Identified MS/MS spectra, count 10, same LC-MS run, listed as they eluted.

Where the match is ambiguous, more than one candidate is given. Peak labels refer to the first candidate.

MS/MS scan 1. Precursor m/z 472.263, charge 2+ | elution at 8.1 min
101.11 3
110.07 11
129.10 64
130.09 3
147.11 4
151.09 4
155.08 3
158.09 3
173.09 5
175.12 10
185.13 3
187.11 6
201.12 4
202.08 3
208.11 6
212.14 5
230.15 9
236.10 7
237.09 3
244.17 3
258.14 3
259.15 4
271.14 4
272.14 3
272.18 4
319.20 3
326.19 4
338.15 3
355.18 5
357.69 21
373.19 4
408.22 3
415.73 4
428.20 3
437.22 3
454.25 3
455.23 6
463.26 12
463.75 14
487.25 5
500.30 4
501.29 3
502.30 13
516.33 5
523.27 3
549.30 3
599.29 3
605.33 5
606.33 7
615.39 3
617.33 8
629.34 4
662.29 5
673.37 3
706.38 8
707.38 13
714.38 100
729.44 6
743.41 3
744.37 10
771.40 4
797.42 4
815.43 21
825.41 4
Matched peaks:
y1 175.12
y4 502.30
y5 617.33
y6 714.38
y6(2+) 357.69
y7 815.43
y7(2+) 408.22
b2 230.15
y1-17 158.09
y7-18 797.42
b2-18 212.14
a1 101.11
precursor-18(2+) 463.26
precursor-17(2+) 463.75
Peptide call: KTPDEVVR [highly likely, 90%]
Theoretical neutral mass: 942.5134 Da | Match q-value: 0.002 | Species: Nitratidesulfovibrio vulgaris

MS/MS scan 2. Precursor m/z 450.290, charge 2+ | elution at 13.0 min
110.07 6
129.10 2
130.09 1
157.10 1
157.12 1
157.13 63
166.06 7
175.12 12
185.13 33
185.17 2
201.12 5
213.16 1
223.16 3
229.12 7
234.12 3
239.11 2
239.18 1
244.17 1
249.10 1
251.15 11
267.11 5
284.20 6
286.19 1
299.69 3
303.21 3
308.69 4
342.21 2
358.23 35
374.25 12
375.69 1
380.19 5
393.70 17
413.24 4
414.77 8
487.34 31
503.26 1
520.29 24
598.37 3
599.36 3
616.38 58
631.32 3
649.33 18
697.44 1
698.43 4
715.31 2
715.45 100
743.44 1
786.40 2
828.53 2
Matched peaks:
y1 175.12
y2 303.21
y3 374.25
y4 487.34
y4(2+) 244.17
y5 616.38
y5(2+) 308.69
y6 715.45
y6(2+) 358.23
y7 828.53
y7(2+) 414.77
b2 185.13
b3 284.20
b4 413.24
y2-17 286.19
y5-18 598.37
y5-17 599.36
y5-18(2+) 299.69
y6-18 697.44
y6-17 698.43
a2 157.13
int. IV-28 185.17
int. VE-28 201.12
int. IV 213.16
int. VE 229.12
int. IVE 342.21
Peptide call: AIVELAKR [almost certain, 99%]
Theoretical neutral mass: 898.5600 Da | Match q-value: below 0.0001 | Species: Methanococcus maripaludis
Likely co-fragmented peptide: IHEPTFR, charge 2, m/z 450.24; its peaks: b2 251.15, b3 380.19, y4 520.29, y5 649.33, y6 786.40

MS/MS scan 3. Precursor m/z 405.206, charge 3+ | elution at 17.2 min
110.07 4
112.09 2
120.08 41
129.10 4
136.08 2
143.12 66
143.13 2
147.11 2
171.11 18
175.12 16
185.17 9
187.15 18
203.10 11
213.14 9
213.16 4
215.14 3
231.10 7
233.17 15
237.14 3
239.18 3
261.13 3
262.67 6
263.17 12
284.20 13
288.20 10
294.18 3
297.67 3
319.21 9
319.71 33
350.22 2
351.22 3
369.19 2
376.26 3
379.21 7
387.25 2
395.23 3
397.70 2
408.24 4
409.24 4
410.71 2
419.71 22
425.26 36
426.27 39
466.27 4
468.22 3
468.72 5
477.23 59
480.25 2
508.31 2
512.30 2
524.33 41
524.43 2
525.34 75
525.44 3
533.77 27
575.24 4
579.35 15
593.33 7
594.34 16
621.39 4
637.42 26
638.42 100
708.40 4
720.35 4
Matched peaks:
y1 175.12
y3 379.21
y6(2+) 369.19
y7(2+) 419.71
y9(2+) 533.77
y6-17 720.35
y7-18(2+) 410.71
y8-18(2+) 468.22
y8-17(2+) 468.72
a2 233.17
imm(R-17) 112.09
imm(F) 120.08
Peptide call: FIDTSRDGFR [almost certain, 99%]
Theoretical neutral mass: 1212.5887 Da | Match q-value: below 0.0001 | Species: Nitratidesulfovibrio vulgaris
Likely co-fragmented peptide: TELATFK, charge 2, m/z 405.23; its peaks: y1 147.11, b2 231.10, y2 294.18, y3 395.23, y4 466.27, y5 579.35, y6 708.40

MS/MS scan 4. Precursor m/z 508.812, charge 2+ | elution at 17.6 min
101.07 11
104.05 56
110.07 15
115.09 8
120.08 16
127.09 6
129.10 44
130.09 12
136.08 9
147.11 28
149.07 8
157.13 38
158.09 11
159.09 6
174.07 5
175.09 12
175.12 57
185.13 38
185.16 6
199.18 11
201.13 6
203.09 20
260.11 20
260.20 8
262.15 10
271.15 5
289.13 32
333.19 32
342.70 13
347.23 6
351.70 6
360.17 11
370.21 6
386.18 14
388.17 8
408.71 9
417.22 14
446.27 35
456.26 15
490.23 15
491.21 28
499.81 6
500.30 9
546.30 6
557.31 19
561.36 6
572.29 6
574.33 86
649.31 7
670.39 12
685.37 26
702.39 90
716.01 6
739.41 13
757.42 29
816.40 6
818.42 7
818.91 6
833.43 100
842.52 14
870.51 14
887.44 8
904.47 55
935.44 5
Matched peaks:
y1 147.11
y2 260.20
y3 347.23
y5 561.36
b4 456.26
b5 557.31
b6 670.39
b7 757.42
b8 870.51
y1-18 129.10
y1-17 130.09
b7-18 739.41
b7-18(2+) 370.21
a8 842.52
precursor-18(2+) 499.81
precursor-17(2+) 500.30
Peptide call: RIADTLSLK [highly likely, 90%]
Theoretical neutral mass: 1015.6026 Da | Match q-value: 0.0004 | Species: Nitratidesulfovibrio vulgaris
Likely co-fragmented peptide: LAMQQIASR, charge 2, m/z 509.28; its peaks: y1 175.12, b2 185.13, y2 262.15, y3 333.19, y4 446.27, b5 572.29, y5 574.33, y6 702.39, y7 833.43, y8 904.47

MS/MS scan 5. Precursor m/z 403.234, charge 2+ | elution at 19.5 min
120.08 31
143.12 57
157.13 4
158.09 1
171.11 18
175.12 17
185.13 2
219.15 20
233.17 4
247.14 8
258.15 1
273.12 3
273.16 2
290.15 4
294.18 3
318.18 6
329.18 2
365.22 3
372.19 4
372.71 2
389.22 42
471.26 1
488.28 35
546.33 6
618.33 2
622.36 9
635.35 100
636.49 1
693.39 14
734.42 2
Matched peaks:
y1 175.12
y2 290.15
y3 389.22
y4 488.28
y5 635.35
y6 734.42
b2 171.11
b3 318.18
y1-17 158.09
y2-17 273.12
y3-17 372.19
y4-17 471.26
y5-17 618.33
a2 143.12
int. VF-28 219.15
int. VF 247.14
imm(F) 120.08
Peptide call: AVFVVDR [almost certain, 99%]
Theoretical neutral mass: 804.4494 Da | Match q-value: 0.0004 | Species: Nitratidesulfovibrio vulgaris
Likely co-fragmented peptide: IAGSIAFK, charge 2, m/z 403.75; its peaks: b2 185.13, y2 294.18, b4 329.18, y3 365.22, y6 622.36, y7 693.39

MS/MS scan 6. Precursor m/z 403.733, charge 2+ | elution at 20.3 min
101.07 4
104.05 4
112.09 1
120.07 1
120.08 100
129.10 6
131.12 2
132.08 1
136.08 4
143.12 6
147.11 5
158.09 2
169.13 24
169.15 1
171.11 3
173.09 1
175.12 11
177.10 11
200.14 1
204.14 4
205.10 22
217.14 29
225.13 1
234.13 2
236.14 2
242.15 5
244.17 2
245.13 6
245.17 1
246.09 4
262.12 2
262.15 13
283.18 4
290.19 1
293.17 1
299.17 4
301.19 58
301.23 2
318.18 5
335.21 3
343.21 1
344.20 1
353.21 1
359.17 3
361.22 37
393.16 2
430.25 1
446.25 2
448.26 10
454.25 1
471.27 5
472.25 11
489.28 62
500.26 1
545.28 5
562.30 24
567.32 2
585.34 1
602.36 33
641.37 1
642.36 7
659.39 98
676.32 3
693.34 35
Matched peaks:
y1 175.12
y2 262.15
y3 361.22
y4 489.28
y5 602.36
y6 659.39
b2 205.10
b3 318.18
b4 446.25
y1-17 158.09
y3-18 343.21
y3-17 344.20
y4-18 471.27
y4-17 472.25
y4-18(2+) 236.14
y5-17 585.34
y5-17(2+) 293.17
y6-18 641.37
y6-17 642.36
a2 177.10
a3 290.19
int. GL-28 143.12
int. GL 171.11
int. LQ 242.15
int. GLQ 299.17
imm(Q) 101.07
imm(R-17) 112.09
imm(F) 120.08
Peptide call: FGLQVSR [almost certain, 99%]
Theoretical neutral mass: 805.4446 Da | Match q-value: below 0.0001 | Species: Nitratidesulfovibrio vulgaris
Likely co-fragmented peptide: IMNFPGK, charge 2, m/z 403.72; its peaks: y1 147.11, y2 204.14, b2 245.13, y3 301.19, b3 359.17, y4 448.26, y5 562.30, y6 693.34

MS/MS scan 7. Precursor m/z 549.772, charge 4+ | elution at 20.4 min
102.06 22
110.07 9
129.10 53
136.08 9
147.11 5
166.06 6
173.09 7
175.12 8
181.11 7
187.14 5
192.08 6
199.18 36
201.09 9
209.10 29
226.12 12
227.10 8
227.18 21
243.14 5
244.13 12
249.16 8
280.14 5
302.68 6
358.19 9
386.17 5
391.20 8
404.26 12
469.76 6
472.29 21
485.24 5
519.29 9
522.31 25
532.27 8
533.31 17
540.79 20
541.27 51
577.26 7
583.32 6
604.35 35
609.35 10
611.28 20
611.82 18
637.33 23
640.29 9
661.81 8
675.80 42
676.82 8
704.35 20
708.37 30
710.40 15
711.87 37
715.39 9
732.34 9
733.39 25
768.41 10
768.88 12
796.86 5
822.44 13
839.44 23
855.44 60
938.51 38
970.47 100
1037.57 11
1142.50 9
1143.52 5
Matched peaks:
y1 147.11
y3 404.26
y4 533.31
y5 604.35
y5(2+) 302.68
y6 733.39
b2 209.10
b3 280.14
b11(2+) 611.28
b12(2+) 675.80
b13(2+) 732.34
b14(2+) 796.86
y1-18 129.10
y6-18(2+) 358.19
a2 181.11
imm(E) 102.06
imm(H) 110.07
Peptide call: AHAETPDRDLDELEAETRK [almost certain, 99%]
Theoretical neutral mass: 2195.0455 Da | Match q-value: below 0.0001 | Species: Nitratidesulfovibrio vulgaris
Likely co-fragmented peptide: ILAEGGAVVETHPLSR, charge 3, m/z 550.31; its peaks: y1 175.12, b2 227.18, y4 472.29, y5 609.35, y6 710.40, y7 839.44, y8 938.51, y9 1037.57

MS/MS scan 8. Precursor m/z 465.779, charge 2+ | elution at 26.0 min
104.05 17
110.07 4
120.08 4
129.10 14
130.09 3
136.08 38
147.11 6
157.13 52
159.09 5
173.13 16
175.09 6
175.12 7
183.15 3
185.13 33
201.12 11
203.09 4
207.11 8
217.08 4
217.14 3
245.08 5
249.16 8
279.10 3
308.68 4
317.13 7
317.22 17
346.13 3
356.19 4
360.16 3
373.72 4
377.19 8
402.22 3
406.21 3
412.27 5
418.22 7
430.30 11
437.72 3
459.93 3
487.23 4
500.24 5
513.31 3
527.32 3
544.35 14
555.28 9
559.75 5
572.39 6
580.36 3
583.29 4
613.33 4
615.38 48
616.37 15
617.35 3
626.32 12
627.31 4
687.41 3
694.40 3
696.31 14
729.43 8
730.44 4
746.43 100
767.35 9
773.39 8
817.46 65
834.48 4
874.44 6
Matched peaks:
y1 147.11
y3 317.22
y4 430.30
y5 544.35
y6 615.38
y7 746.43
y7(2+) 373.72
y8 817.46
b2 185.13
y1-18 129.10
y1-17 130.09
y5-17 527.32
a2 157.13
int. AM-28 175.09
int. AM 203.09
int. MAN 317.13
int. ANIG 356.19
imm(M) 104.05
Peptide call: LAMANIGLK [almost certain, 99%]
Theoretical neutral mass: 929.5368 Da | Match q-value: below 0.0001 | Species: Nitratidesulfovibrio vulgaris
Likely co-fragmented peptide: LYDETFAHGWR, charge 3, m/z 465.56; its peaks: y1 175.12, y3 418.22, y4 555.28, y5 626.32, y6 773.39, y7 874.44

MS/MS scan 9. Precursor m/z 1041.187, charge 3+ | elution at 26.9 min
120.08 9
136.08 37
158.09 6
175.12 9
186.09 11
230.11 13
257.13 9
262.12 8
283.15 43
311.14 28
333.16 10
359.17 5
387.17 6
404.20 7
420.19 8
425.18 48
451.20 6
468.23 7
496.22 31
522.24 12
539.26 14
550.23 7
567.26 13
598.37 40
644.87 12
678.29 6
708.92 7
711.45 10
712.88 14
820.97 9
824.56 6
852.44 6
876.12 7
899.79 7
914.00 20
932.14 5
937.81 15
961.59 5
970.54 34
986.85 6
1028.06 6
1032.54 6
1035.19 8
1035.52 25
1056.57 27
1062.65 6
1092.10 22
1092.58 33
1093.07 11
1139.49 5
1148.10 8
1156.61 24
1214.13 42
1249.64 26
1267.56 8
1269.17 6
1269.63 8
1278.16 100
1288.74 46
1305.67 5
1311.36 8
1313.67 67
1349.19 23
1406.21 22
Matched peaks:
y1 175.12
y5 598.37
y6 711.45
y8 961.59
y9 1062.65
y11 1288.74
y11(2+) 644.87
y12(2+) 708.92
y14(2+) 820.97
y16(2+) 914.00
y17(2+) 970.54
y18(2+) 1028.06
y19(2+) 1056.57
y20(2+) 1092.10
y21(2+) 1156.61
y22(2+) 1214.13
y23(2+) 1249.64
y24(2+) 1278.16
y25(2+) 1313.67
y26(2+) 1349.19
y26(3+) 899.79
y27(2+) 1406.21
y27(3+) 937.81
b2 311.14
b3 425.18
b4 496.22
b5 567.26
y1-17 158.09
y21-17(2+) 1148.10
y24-17(2+) 1269.63
b5-17 550.23
b7-17 678.29
a2 283.15
a4 468.23
a5 539.26
precursor-18(3+) 1035.19
precursor-17(3+) 1035.52
int. NA 186.09
int. NAA 257.13
int. FN 262.12
int. FNA 333.16
int. FNAA 404.20
imm(F) 120.08
imm(Y) 136.08
Peptide call: YFNAAGADEAGDIGESHKPETHLIPNVLR [almost certain, 99%]
Theoretical neutral mass: 3120.5265 Da | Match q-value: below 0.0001 | Species: Nitratidesulfovibrio vulgaris

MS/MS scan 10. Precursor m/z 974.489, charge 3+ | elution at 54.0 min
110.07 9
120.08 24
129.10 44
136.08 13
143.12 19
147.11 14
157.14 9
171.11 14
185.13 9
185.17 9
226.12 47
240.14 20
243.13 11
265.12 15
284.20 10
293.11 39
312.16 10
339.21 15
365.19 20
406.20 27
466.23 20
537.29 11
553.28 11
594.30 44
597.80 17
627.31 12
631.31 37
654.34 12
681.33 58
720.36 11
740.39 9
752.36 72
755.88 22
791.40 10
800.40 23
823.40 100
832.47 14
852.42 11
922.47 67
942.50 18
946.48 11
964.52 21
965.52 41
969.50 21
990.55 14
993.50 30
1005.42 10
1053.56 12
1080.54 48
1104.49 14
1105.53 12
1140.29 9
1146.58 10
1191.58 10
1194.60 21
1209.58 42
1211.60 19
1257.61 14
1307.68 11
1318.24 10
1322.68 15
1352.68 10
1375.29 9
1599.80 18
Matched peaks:
y1 147.11
y3 365.19
y4 466.23
y6 594.30
y7 681.33
y8 752.36
y9 823.40
y10 922.47
y11 993.50
y12 1080.54
y13 1209.58
b2 293.11
b3 406.20
b5 631.31
b8 942.50
b11 1257.61
b15 1599.80
y1-18 129.10
y13-18 1191.58
b12-18 1352.68
a2 265.12
int. AV-28 143.12
int. AI-28 157.14
int. AV 171.11
int. AI 185.13
int. PQ 226.12
int. EL 243.13
int. LPQ 339.21
imm(Y) 136.08
Peptide call: EYLPQPLTGEELSAAIESAVAASGATSMK [almost certain, 99%]
Theoretical neutral mass: 2920.4376 Da | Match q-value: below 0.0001 | Species: Nitratidesulfovibrio vulgaris

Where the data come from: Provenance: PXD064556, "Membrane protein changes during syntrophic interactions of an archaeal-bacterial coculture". The study covers Nitratidesulfovibrio vulgaris str. Hildenborough and Methanococcus maripaludis S2. Conditions of this sample: material: whole cells; medium: CCMA medium, anaerobic, 37 °C; time: stationary phase. The protease used was trypsin. Fragmentation by HCD; spectra measured on Orbitrap Exploris 480.